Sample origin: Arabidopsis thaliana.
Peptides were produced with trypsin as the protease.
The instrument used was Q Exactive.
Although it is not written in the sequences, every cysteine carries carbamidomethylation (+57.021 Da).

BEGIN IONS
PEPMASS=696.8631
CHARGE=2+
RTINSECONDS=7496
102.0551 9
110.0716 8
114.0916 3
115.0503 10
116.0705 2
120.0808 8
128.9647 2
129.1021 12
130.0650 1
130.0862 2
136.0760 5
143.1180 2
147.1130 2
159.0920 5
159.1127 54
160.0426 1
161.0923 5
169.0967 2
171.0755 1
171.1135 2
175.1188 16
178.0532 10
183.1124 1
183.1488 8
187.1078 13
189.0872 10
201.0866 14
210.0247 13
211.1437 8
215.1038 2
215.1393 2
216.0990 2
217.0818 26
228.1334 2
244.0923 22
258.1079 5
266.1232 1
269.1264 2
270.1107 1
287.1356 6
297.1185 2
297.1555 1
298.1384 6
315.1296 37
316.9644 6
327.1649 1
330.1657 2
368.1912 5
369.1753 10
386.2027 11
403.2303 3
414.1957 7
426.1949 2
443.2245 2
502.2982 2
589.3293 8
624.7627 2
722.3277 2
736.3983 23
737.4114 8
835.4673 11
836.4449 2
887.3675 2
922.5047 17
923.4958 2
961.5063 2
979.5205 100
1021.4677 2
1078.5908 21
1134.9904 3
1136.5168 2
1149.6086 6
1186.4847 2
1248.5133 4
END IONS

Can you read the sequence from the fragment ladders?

In neutral form, the 2+ precursor at m/z 696.8631 has a mass of 1391.712 Da.

Reading the y ions from the C-terminus, with water plus a proton (19.018) as the start:
y1 175.1188: +156.1010 = R
y3 403.2303: +228.1115 = a gap, perhaps D + L/I, or E + V, or M + P
y4 502.2982: +99.0679 = V
y5 589.3293: +87.0311 = S
y6 736.3983: +147.0690 = F
y7 835.4673: +99.0690 = V
y8 922.5047: +87.0374 = S
y9 979.5205: +57.0158 = G
y10 1078.5908: +99.0703 = V
Beyond the last y ion, up to the whole peptide (MH+): 314.13 = a gap, perhaps Q + W

b series (read from the N-terminus; start 1.007, a proton):
b(n) 115.0503: +114.0430 = a gap consistent with N, or G + G
b(n) 244.0923: +129.0420 = E
b(n) 315.1296: +71.0373 = A
b(n) 414.1957: +99.0661 = V

From these steps alone: {114.0430}EAVGSVFSV{228.1115}R.

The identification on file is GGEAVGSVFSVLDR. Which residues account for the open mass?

The gap of 114.0430 is GG, calculated 114.043.
The gap of 228.1115 is LD, calculated 228.111.
Total: 1391.704 Da calculated, 1391.712 Da from the precursor.

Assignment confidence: high
Peak annotations:
| m/z | ion |
|---|---|
| 175.1188 | y1 +R |
| 403.2303 | y3 +LD |
| 502.2982 | y4 +V |
| 589.3293 | y5 +S |
| 736.3983 | y6 +F |
| 835.4673 | y7 +V |
| 922.5047 | y8 +S |
| 979.5205 | y9 +G |
| 1078.5908 | y10 +V |
| 115.0503 | b2 +GG |
| 244.0923 | b3 +E |
| 315.1296 | b4 +A |
| 414.1957 | b5 +V |
| 386.2027 | y3-NH3 |
| 961.5063 | y9-H2O |
| 297.1185 | b4-H2O |
| 216.0990 | a3 |
| 287.1356 | a4 |
| 143.1180 | int(AV-CO) |
| 159.1127 | int(SV-CO) |
| 169.0967 | int(SV-H2O) |
| 171.1135 | int(AV) |
| 187.1078 | int(SV) |
| 201.0866 | int(EA) |
| 228.1334 | int(AVG) |
| 258.1079 | int(GEA) |
| 102.0551 | immonium E |
| 120.0808 | immonium F |